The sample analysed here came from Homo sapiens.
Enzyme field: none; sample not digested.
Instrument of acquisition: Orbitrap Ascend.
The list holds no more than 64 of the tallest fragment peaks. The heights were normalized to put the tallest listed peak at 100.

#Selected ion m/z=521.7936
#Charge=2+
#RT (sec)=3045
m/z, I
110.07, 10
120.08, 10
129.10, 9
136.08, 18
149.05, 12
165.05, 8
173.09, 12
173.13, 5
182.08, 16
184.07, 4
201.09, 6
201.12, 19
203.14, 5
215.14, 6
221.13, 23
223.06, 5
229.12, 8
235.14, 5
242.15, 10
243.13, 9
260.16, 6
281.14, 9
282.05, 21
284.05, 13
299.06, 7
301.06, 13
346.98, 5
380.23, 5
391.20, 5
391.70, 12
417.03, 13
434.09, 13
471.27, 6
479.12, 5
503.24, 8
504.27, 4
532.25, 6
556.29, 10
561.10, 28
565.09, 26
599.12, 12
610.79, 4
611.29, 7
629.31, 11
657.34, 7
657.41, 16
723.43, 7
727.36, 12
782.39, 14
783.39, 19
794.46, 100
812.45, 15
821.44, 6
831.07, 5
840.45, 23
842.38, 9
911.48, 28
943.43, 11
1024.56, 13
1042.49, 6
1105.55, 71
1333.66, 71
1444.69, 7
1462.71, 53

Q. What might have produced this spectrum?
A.
1. TFHQRGIAL, 0.99

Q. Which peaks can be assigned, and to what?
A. 110.07 is imm H | 120.08 is imm F | 203.14 is y2 | 221.13 is a2 | 242.15 is GIA internal | 471.27 is y8^2 | 657.41 is y6 | 794.46 is y7 | 812.45 is a7 | 840.45 is b7 | 911.48 is b8

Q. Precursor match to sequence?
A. Against the calculated m/z of 521.7933, the error is +0.7 ppm.